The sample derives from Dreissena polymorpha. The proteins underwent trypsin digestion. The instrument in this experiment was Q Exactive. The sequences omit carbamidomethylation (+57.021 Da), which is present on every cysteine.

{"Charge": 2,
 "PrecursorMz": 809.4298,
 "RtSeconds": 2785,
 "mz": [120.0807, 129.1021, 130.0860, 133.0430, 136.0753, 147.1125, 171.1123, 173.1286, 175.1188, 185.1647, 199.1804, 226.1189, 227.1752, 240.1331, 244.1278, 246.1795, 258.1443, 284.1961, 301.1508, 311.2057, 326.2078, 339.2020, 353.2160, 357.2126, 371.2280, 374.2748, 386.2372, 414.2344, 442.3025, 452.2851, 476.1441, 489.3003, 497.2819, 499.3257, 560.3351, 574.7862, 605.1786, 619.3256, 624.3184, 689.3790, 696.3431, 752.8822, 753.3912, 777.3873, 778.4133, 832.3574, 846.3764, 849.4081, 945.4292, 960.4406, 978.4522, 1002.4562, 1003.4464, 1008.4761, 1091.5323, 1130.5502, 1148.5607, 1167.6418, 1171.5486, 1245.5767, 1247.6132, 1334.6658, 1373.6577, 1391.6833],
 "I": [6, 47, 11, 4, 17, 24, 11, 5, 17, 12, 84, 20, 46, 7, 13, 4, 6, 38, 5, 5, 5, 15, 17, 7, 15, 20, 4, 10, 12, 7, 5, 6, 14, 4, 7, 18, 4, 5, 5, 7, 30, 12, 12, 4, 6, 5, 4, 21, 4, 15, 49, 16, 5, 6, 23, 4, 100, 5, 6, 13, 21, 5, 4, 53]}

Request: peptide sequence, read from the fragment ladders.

The uncharged mass of the precursor at m/z 809.4298 (2+) is 1616.845 Da.

Beginning at water plus a proton (19.018), read the y ions from the C-terminus:
y1 147.1125: +128.0947 = K
y2 246.1795: +99.0670 = V
y3 374.2748: +128.0953 = K
y4 489.3003: +115.0255 = D
y5 560.3351: +71.0348 = A
y6 689.3790: +129.0439 = E
y7 849.4081: +160.0291 = C(+57.02)
y8 978.4522: +129.0441 = E
y9 1091.5323: +113.0801 = L/I
y10 1148.5607: +57.0284 = G
y11 1247.6132: +99.0525 = V
y13 1391.6833: +144.0701 = a mass that would fit G + S
The whole peptide (MH+) lies 226.17 above the last y ion, matching perhaps L/I + L/I

The b-ion series, read from the N-terminus, with a start of 1.007 (one proton):
b2 227.1752: +226.1679 = perhaps L/I + L/I
b3 284.1961: +57.0209 = G
b4 371.2280: +87.0319 = S

These singly charged ions give only part of the sequence: [226.1679 Da]GSVGLECEADKVK. Each L may be isoleucine.

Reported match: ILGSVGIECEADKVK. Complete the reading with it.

Gap 226.1679 -> IL (226.168)
The whole peptide comes to 1616.844 Da, against 1616.845 measured.

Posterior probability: 0.99
What each peak is: 147.1125 is y1; 246.1795 is y2; 374.2748 is y3; 489.3003 is y4; 560.3351 is y5; 689.3790 is y6; 849.4081 is y7; 978.4522 is y8; 1091.5323 is y9; 1148.5607 is y10; 574.7862 is y10++; 1247.6132 is y11; 624.3184 is y11++; 1334.6658 is y12; 1391.6833 is y13; 696.3431 is y13++; 752.8822 is y14++; 227.1752 is b2; 284.1961 is b3; 371.2280 is b4; 129.1021 is y1-H2O; 130.0860 is y1-NH3; 960.4406 is y8-H2O; 1130.5502 is y10-H2O; 1373.6577 is y13-H2O; 353.2160 is b4-H2O; 452.2851 is b5-H2O; 199.1804 is a2; 171.1123 is int(LG); 240.1331 is int(LGS-H2O); 244.1278 is int(DK); 258.1443 is int(LGS); 301.1508 is int(GSVG); 357.2126 is int(LGSV); 414.2344 is int(ADKV); 476.1441 is int(CEAD); 133.0430 is immonium C(cam)